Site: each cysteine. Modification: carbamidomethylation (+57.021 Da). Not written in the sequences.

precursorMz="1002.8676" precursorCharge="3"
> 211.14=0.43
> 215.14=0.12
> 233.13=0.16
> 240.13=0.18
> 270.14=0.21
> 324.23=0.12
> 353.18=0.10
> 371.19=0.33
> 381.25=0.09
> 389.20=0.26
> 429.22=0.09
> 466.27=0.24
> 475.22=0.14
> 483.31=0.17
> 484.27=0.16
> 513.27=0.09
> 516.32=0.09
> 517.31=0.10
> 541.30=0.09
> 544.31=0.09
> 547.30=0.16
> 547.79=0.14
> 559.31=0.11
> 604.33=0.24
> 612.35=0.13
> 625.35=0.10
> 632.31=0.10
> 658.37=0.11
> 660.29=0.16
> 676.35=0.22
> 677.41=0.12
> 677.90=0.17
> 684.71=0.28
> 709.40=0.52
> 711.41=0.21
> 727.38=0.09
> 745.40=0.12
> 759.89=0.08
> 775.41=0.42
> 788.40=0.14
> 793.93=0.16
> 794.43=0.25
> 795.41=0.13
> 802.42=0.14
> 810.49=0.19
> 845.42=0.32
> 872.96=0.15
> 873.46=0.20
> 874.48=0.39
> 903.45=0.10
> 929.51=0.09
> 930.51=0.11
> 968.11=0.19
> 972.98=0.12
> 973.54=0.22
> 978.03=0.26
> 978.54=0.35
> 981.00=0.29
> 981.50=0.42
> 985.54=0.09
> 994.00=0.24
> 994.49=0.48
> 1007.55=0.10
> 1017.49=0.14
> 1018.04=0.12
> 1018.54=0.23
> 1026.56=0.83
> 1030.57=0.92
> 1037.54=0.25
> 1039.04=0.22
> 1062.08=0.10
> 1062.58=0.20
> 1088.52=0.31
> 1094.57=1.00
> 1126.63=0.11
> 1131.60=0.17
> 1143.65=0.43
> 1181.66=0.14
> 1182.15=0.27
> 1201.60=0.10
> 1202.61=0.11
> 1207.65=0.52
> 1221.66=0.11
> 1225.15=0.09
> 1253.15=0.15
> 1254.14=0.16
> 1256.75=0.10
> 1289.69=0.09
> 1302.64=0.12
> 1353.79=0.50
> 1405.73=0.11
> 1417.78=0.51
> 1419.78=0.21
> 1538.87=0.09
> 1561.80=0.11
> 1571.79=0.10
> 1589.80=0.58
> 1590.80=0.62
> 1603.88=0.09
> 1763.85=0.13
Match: SSITLGWGKPVYDGGAPIIGYVVEM[Oxidation]RPK
Match probability: 99%
Modifications: oxidation on M25
Share of listed intensity explained: 56%
Backbone bonds with an ion: 17 of 27
Precursor neutral mass: 3005.581 Da
Residues the ladder does not order: S1-T4, P10-V11, D13-G15, P17-I18, M25-K28
Marked peaks:
ion	m/z
y9	1094.57
y9-CH4SO	1030.57
b16 isotope	1590.80
b16	1589.80
y10	1207.65
y12++	709.40
y12	1417.78
y12-CH4SO	1353.79
y10-CH4SO	1143.65
y18-H2O++	981.50
y6	775.41
y7	874.48
b4-H2O	371.19
b4	389.20
y8	1037.54
y10++	604.33
y19++	1039.04
y5	676.35
y6-CH4SO	711.41
b3-H2O	270.14
y7-CH4SO	810.49
y4-CH4SO	483.31
y21++	1131.60
y4	547.30
b5-H2O	484.27
y23++	1253.15
y9++	547.79
b8	802.42
internal PVYD	475.22
y5-CH4SO	612.35
b16++	795.41
b7	745.40
internal PII	324.23
b6	559.31
b9	930.51
b24-H2O++	1221.66
a16	1561.80
b11	1126.63
b16-H2O	1571.79
y11-CH4SO	1256.75
b12	1289.69
internal PIIGY	544.31
b20++	985.54
internal PIIG	381.25
b7-H2O	727.38
y15-CH4SO	1538.87
b6-H2O	541.30
internal GWGK	429.22
b15++	759.89

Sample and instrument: The sample originates from Sus scrofa domesticus. The sample: material: decellularized heart extracellular matrix hydrogel. The sample was digested using trypsin. The spectra come from Q Exactive HF, and fragmentation was by HCD.